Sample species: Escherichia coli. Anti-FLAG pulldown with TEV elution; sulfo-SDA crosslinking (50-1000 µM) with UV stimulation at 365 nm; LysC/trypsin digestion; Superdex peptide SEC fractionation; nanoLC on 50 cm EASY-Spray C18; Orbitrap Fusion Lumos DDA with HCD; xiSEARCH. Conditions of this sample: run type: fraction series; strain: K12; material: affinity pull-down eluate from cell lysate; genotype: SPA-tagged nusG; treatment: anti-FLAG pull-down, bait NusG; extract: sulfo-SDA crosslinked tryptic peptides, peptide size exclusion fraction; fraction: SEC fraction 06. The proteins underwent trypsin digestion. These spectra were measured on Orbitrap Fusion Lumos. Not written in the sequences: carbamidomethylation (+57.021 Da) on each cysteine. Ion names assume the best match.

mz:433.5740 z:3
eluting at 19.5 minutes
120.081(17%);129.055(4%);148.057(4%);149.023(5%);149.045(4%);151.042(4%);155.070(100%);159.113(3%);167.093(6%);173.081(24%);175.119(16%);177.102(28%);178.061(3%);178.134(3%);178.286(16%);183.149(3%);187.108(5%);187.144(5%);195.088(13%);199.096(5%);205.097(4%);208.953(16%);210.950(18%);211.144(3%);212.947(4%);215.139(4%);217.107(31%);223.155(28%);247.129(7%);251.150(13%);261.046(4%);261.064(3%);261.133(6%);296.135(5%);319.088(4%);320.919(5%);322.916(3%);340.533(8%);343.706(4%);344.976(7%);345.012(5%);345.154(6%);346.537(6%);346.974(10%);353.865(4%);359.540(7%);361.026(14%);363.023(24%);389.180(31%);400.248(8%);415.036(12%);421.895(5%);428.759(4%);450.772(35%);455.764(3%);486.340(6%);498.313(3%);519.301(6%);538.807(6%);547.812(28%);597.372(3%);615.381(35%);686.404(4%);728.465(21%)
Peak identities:
120.08,imm F
175.12,y1
177.10,a2
205.10,b2
296.14,internal-GHT
343.71,y6^2+
346.54,y9^3+
400.25,y7^2+
450.77,y8^2+
498.31,y4-NH3
519.30,y9^2+
538.81,y10-H2O^2+
547.81,y10^2+
686.40,y6
Candidate: GFGHTLGNALRR (confidence 0.99)
Formula: C56H91N21O15
Monoisotopic mass: 1297.7004 Da
Error: -0.1 ppm
Cleavages seen: 6 of 11
Protein match: DNA-directed RNA polymerase subunit alpha (rpoA, P0A7Z6)
Residues: 34-45
Organism: Escherichia coli
Order not fixed by the main ion series: G1-F2, G7-R11